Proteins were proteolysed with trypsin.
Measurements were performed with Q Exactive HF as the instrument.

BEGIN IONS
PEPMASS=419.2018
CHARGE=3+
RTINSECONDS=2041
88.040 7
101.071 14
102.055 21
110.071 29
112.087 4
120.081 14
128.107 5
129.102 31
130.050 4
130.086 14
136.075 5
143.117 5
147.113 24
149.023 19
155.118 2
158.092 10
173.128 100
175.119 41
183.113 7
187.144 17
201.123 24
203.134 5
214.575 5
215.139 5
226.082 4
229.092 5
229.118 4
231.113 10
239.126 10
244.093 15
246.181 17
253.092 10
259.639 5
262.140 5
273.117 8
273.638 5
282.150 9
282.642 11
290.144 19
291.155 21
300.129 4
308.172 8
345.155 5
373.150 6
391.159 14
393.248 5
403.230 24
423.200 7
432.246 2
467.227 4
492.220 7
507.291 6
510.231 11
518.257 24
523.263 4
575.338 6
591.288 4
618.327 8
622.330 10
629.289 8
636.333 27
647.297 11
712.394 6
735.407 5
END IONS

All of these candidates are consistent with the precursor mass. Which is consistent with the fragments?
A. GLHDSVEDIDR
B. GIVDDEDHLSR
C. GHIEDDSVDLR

Selected: A, GLHDSVEDIDR. Matched b and y ions by option: 8 for A, 2 for B and 3 for C.

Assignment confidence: high
Interpreted peaks:
* 175.119 = y1+
* 290.144 = y2+
* 403.230 = y3+
* 518.257 = y4+
* 647.297 = y5+
* 308.172 = b3+
* 423.200 = b4+
* 510.231 = b5+
* 158.092 = y1-NH3+
* 273.117 = y2-NH3+
* 629.289 = y5-H2O+
* 492.220 = b5-H2O+
* 591.288 = b6-H2O+
* 143.117 = a2+
* 88.040 = Imm-D
* 102.055 = Imm-E
* 110.071 = Imm-H
* 112.087 = Imm-R-NH3